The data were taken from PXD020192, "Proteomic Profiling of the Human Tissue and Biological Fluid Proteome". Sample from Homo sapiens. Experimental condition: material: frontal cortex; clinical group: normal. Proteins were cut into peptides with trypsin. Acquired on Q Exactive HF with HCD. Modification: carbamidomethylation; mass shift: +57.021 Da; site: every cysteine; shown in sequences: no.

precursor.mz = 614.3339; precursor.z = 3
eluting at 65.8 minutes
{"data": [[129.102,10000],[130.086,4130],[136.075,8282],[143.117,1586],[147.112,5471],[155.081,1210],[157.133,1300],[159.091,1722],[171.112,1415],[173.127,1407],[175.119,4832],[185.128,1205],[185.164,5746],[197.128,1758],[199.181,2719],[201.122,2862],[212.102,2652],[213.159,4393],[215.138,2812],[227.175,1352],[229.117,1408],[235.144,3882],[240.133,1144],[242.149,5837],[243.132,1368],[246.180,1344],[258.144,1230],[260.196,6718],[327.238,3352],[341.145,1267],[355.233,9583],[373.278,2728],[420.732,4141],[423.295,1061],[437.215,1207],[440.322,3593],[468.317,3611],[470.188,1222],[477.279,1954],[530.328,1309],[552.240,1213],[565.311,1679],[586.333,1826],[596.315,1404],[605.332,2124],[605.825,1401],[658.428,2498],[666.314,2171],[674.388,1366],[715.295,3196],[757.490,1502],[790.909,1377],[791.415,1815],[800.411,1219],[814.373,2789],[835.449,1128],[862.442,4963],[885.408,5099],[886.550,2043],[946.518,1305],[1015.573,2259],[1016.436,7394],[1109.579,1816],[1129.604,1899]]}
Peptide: ATSHICEVEKEIALLK (0.60)
Measured neutral mass: 1839.980 Da
Marked peaks: 129.102 = y1-H2O | 130.086 = y1-NH3 | 147.112 = y1 | 155.081 = b2-H2O | 260.196 = y2 | 373.278 = y3 | 791.415 = b14²⁺